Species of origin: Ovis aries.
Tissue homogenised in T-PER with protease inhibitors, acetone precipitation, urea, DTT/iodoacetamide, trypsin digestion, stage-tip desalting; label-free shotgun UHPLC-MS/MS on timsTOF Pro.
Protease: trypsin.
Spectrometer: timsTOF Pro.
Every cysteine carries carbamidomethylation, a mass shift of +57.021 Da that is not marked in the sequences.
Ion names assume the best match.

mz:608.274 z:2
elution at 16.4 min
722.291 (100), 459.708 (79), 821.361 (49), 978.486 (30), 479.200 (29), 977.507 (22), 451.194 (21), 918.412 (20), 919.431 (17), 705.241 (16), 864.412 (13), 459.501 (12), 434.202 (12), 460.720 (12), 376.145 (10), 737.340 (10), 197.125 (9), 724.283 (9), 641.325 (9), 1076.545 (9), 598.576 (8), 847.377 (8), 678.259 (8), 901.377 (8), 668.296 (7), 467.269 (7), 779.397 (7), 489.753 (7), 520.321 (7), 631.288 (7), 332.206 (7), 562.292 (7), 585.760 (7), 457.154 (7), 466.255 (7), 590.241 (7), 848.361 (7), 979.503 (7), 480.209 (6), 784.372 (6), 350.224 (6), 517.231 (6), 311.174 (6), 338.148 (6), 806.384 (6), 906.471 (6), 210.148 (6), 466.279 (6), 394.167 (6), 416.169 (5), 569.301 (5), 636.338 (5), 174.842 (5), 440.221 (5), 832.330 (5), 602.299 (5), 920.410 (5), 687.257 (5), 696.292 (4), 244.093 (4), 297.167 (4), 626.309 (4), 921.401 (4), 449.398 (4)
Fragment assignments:
y4: 479.200
y6: 722.291
y7: 821.361
y8: 918.412
y8(2+): 459.708
b7: 737.340
y5-H2O: 590.241
y8-NH3: 901.377
y8-NH3(2+): 451.194
b8-H2O: 806.384
NE internal: 244.093
Putative peptide: [-17.0265]-QSVPVNESCGR, probability 90%
Chemical formula: C48H78N16O19S | Theoretical neutral mass: 1214.5350 Da | Backbone bonds with an ion: 4 of 10 | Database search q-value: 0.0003 | Order taken from the database: Q1-V3, N6-E7, S8-R11